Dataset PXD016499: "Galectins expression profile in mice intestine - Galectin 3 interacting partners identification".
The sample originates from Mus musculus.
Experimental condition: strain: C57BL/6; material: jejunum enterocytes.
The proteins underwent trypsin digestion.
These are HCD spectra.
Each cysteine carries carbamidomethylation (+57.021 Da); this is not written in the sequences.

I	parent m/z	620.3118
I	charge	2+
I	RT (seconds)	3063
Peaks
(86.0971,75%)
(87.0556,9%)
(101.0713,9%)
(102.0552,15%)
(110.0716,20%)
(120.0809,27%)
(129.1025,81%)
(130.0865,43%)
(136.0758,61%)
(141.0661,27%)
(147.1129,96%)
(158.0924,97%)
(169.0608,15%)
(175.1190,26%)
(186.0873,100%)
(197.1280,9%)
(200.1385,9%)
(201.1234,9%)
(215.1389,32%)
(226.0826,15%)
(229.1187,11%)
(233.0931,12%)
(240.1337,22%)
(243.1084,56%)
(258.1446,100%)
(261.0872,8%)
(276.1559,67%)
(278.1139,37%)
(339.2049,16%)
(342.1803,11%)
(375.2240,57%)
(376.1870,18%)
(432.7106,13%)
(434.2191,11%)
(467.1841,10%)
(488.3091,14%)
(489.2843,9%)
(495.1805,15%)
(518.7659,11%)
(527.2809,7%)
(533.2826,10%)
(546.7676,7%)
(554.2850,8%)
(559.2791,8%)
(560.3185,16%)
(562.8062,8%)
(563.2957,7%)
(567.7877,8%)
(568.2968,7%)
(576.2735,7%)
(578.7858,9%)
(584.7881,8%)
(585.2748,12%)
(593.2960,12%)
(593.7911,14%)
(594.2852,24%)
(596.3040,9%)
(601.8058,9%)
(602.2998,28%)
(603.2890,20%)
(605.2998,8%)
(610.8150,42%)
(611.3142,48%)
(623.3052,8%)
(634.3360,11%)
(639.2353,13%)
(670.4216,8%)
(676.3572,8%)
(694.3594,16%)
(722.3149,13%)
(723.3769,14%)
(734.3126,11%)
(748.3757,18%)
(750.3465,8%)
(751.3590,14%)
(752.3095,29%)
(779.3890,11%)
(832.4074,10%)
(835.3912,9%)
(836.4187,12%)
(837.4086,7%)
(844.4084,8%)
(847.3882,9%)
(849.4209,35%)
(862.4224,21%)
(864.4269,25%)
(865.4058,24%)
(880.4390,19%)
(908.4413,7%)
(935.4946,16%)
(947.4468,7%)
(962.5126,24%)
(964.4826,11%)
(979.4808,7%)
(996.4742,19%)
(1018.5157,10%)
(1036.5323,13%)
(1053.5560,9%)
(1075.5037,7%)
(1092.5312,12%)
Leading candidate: YNLTNTVVCR (99%)
PTMs: only the fixed ones | Monoisotopic mass: 1238.6078 Da | Intensity explained: 23% | Cleavages seen: 7 of 9 | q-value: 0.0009 | Neutral mass: 1238.609 Da | Residues whose order the peaks leave open: Y1-N2, V8-C9
Peaks accounted for: immonium L/I (86.10), immonium N (87.06), immonium Y (136.08), y1-NH3 (158.09), y1 (175.12), b2-NH3 (261.09), b2 (278.11), y3 (434.22), y4 (533.28), p-H2O++ (611.31), y5 (634.34), y6 (748.38), y7-NH3 (832.41), y7 (849.42), y8 (962.51)